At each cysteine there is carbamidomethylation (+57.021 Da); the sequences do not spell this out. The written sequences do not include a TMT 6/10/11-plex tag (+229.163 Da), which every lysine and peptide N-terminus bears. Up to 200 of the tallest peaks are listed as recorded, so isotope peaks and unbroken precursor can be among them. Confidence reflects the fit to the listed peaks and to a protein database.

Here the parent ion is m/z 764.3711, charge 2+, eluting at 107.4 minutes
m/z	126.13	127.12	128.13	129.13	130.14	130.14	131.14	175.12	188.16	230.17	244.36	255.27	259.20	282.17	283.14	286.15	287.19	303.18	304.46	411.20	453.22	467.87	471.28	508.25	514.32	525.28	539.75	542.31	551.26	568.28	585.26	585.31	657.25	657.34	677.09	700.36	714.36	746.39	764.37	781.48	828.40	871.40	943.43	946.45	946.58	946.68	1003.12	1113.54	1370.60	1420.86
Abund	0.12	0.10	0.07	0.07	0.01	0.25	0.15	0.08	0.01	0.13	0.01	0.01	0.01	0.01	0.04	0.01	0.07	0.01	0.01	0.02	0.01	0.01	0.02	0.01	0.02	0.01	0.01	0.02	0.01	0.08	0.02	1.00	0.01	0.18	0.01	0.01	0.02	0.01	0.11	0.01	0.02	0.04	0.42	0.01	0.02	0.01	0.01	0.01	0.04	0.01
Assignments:
126.13	reporter ion
127.12	reporter ion
128.13	reporter ion
129.13	reporter ion
130.14	reporter ion
130.14	reporter ion
131.14	reporter ion
175.12	y1
230.17	tag ion
259.20	a1
283.14	internal-PGQ
286.15	y2-NH3
287.19	b1
303.18	y2
411.20	internal-PGQQ
471.28	b3
514.32	a4
542.31	b4
568.28	y5-NH3
585.31	y5
657.34	b5
714.36	b6
764.37	parent++
828.40	b8
871.40	y9
943.43	b9
Likeliest peptide: GPSADGGGDPGQQR, probability 99%
Formula: C58[13C]4H99N20[15N]O24
Matched intensity: 91%
Protein match: Flagellar associated protein (CHLRE_11g467531v5, A0A2K3D764)
Protein positions: 17-30
Species: Chlamydomonas reinhardtii
Order not shown by the fragments: P2-S3, P10-Q12

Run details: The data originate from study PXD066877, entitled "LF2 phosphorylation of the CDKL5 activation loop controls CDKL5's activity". Species sampled: Chlamydomonas reinhardtii. Recorded for this sample: method: TMT 6-plex, Q Exactive Plus. Peptides were produced with trypsin as the protease. The peptide ions were fragmented by HCD.